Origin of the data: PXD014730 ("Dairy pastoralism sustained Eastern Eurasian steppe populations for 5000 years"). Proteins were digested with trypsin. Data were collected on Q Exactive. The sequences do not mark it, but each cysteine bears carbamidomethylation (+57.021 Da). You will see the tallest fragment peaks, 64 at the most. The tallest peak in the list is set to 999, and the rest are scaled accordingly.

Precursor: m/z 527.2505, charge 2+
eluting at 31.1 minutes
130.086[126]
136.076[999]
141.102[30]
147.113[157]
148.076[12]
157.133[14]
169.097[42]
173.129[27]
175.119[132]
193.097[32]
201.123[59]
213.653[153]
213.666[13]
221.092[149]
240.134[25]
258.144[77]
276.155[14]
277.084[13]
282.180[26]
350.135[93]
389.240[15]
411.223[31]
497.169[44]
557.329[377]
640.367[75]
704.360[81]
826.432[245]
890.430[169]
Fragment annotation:
y1 147.11
y2 276.16
y3 389.24
y5 557.33
y6 704.36
y8 890.43
b2 221.09
b3 350.14
b4 497.17
y1-NH3 130.09
y2-H2O 258.14
y6-CH4SO 640.37
y8-CH4SO 826.43
a2 193.10
internal PA-CO 141.10
internal PA 169.10
internal EM[Oxidation] 277.08
internal PAL 282.18
internal PALE 411.22
immonium Y 136.08
Peptide call: YGEM[Oxidation]PALEK
How sure: near certain
Other contenders: none close
Molecular formula: C46H72N10O16S
Monoisotopic mass: 1052.4848 Da
Precursor error: +1.5 ppm
Bonds covered: 7 of 8
Stretches of unproven order: P5-A6